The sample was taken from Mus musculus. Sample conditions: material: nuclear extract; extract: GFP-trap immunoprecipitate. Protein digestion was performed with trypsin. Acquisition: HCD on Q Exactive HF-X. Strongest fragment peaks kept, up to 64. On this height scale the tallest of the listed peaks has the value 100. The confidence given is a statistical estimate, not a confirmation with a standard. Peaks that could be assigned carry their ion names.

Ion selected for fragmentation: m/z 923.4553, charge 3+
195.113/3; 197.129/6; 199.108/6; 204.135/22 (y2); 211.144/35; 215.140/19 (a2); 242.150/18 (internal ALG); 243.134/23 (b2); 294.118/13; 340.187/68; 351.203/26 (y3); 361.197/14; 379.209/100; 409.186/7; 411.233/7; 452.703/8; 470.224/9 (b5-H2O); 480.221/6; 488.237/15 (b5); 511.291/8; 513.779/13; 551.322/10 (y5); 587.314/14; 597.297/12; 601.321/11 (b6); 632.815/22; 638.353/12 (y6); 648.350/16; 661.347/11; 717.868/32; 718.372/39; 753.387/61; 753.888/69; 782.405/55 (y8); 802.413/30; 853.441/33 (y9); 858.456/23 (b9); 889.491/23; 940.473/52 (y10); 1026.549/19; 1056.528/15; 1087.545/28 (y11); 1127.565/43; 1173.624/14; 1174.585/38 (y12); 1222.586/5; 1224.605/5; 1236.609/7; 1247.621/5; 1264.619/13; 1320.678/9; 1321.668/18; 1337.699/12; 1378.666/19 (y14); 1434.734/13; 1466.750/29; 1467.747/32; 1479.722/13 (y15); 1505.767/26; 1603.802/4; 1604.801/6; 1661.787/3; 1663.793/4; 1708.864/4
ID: IESSALGSLSSGSLTGFSFSAGSSSLFGK [99%]
Formula: C121H190N30O44 | Mass error: -4.0 ppm | Backbone bonds with an ion: 15 of 28 | Protein match: Nuclear pore complex protein Nup50 (Nup50, Q9JIH2) | Residues: 275-303 | Measured neutral mass: 2767.344 Da | Stretches of unproven order: I1-E2, S3-A5, G7-L9, S10-L14, G16-F17, G22-S23, S25-L26, G28-K29